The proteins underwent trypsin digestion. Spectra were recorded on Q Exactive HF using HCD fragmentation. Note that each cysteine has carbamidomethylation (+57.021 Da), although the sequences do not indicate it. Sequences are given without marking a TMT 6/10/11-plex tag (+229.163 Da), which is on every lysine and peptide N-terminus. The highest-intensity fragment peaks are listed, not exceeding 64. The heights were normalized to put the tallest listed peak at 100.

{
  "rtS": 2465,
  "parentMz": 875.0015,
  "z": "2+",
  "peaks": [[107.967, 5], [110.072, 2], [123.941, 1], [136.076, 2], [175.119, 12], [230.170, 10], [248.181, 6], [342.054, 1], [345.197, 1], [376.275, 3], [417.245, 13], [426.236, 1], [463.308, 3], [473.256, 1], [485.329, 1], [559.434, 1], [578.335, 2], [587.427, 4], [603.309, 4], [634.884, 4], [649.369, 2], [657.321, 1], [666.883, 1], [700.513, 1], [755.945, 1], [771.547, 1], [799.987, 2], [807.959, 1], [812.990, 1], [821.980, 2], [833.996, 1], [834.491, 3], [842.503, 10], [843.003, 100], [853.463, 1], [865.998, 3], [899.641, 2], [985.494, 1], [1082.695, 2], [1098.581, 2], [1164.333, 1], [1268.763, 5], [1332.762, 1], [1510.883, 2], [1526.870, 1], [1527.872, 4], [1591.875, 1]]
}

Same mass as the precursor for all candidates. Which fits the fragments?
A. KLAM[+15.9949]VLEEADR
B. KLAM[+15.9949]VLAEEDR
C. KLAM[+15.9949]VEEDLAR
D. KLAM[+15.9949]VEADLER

Final answer: D, KLAM[+15.9949]VEADLER. Matched ions (b and y): 4 for A, 4 for B, 5 for C and 8 for D.

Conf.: 99%
Annotation: precursor-CH4SO^2 = 843.003, y3 = 417.245, y1 = 175.119, tag ion = 230.170, b8-CH4SO = 1268.763, b1 = 587.427, y5 = 603.309, precursor-H2O^2 = 865.998, y10-CH4SO = 1098.581, b10-CH4SO = 1510.883, b6-CH4SO = 1082.695, b8^2 = 666.883, b2 = 700.513, b8 = 1332.762, y9-CH4SO = 985.494, b3 = 771.547, a1 = 559.434